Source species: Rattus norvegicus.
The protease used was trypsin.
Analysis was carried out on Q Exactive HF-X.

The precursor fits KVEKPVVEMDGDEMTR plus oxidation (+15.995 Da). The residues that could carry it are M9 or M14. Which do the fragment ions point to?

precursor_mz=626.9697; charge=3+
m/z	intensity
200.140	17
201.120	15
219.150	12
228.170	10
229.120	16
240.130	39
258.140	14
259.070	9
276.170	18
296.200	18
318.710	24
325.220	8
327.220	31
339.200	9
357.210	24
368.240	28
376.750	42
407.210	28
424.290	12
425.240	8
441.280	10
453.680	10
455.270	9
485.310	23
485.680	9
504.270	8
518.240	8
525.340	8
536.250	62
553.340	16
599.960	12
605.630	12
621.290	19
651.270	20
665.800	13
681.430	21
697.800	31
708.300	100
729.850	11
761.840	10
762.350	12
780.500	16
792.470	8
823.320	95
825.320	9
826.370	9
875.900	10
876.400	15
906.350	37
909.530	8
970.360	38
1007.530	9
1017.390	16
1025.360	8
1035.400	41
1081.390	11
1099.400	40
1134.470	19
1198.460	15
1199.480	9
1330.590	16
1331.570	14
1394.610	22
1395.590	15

Result: site M9, KVEKPVVEM[+15.9949]DGDEMTR. M9, not M14, is consistent with y4 at 536.250, y6 at 708.300 and y7 at 823.320.

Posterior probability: 99%
Fragment matches:
276.170  y2
407.210  y3
536.250  y4
651.270  y5
708.300  y6
823.320  y7
970.360  y8
485.680  y8^2+
1099.400  y9
1198.460  y10
1394.610  y12
697.800  y12^2+
761.840  y13^2+
826.370  y14^2+
875.900  y15^2+
228.170  b2
357.210  b3
485.310  b4
681.430  b6
780.500  b7
909.530  b8
455.270  b8^2+
518.240  y4-H2O
1035.400  y9-CH4SO
1081.390  y9-H2O
1134.470  y10-CH4SO
1330.590  y12-CH4SO
665.800  y12-CH4SO^2+
729.850  y13-CH4SO^2+
339.200  b3-H2O
621.290  parent-NH3^3+
229.120  int(VE)
325.220  int(KPV)
424.290  int(KPVV)
425.240  int(PVVE)
876.400  y15^2+ isotope